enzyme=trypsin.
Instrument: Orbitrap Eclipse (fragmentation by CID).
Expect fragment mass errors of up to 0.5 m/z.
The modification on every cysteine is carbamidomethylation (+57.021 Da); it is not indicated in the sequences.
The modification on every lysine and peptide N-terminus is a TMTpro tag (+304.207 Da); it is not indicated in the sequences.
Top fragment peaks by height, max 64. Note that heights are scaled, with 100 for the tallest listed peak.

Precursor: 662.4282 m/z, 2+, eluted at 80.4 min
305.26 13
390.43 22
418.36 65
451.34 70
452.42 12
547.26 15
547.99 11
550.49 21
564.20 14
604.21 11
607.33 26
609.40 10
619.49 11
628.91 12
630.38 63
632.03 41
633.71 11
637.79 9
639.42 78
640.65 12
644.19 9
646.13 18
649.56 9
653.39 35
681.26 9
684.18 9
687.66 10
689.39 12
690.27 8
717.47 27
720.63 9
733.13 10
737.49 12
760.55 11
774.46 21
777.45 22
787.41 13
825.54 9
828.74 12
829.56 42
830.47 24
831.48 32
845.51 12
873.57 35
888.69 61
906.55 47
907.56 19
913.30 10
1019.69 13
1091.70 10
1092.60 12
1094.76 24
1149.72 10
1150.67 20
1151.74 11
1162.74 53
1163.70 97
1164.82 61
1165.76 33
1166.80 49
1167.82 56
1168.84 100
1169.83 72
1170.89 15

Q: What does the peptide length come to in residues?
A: Residues: 7.

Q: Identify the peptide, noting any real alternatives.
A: IT(fo)GLGVK 0.90

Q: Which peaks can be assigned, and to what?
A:
418.36	b1
451.34	y1
452.42	y1 iso1
547.26	b2
550.49	y2
607.33	y3
653.39	prec-H2O^2
717.47	b4
720.63	y4
760.55	y5-NH3
774.46	b5
777.45	y5
873.57	b6
906.55	y6
907.56	y6 iso1

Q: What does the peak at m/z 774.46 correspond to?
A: The peak at m/z 774.46 is b5: the first 5 residues (ITGLG), charge 1+.

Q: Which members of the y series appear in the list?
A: y1, y2, y3, y4, y5 and y6.

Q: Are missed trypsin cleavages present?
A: No missed sites.

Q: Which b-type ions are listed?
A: b1, b2, b4, b5 and b6.